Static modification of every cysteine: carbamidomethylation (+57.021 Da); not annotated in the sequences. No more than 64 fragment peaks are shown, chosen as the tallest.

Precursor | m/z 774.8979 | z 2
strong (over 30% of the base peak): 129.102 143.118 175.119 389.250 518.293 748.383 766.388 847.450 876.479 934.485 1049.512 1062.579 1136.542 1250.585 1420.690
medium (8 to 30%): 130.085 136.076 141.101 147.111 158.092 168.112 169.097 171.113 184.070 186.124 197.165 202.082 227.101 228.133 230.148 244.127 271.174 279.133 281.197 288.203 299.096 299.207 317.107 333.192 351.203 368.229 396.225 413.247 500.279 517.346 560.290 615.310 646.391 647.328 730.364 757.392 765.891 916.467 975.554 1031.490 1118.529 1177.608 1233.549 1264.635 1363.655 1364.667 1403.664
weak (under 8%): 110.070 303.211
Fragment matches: 175.12 -> y(1) +R | 288.20 -> y(2) +L | 389.25 -> y(3) +T | 518.29 -> y(4) +E | 748.38 -> y(6) +TE | 847.45 -> y(7) +V | 934.49 -> y(8) +S | 1049.51 -> y(9) +D | 1136.54 -> y(10) +S | 1250.59 -> y(11) +N | 1420.69 -> y(13) +GL | 186.12 -> b(2) +KG | 299.21 -> b(3) +L | 413.25 -> b(4) +N | 500.28 -> b(5) +S | 615.31 -> b(6) +D | 158.09 -> y(1)-NH3 | 271.17 -> y(2)-NH3 | 916.47 -> y(8)-H2O | 1118.53 -> y(10)-H2O | 1233.55 -> y(11)-NH3 | 1403.66 -> y(13)-NH3 | 168.11 -> b(2)-H2O | 169.10 -> b(2)-NH3 | 281.20 -> b(3)-H2O | 396.23 -> b(4)-NH3 | 765.89 -> precursor-H2O++ | 766.39 -> precursor-NH3++ | 143.12 -> int(GL-CO) | 171.11 -> int(GL) | 184.07 -> int(NS-H2O) | 202.08 -> int(NS) | 228.13 -> int(LN) | 299.10 -> int(NSD-H2O) | 317.11 -> int(NSD)
Interpretation: KGLNSDSVTEETLR
Confidence in the match: 0.99
PTMs: none; Formula: C63H109N19O26; Cleavages seen: 12 of 13; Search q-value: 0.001; Observed mass: 1547.781 Da; Order taken from the database: T9-E10

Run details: Runs compare knockout and wild-type samples across two acquisition batches. The later batch pairs liver and lung samples from individual knockout and wild-type animals; the earlier batch splits samples into H and L groups. Conditions of this sample: genotype: wild type. The proteins underwent trypsin digestion. Ions fragmented via HCD.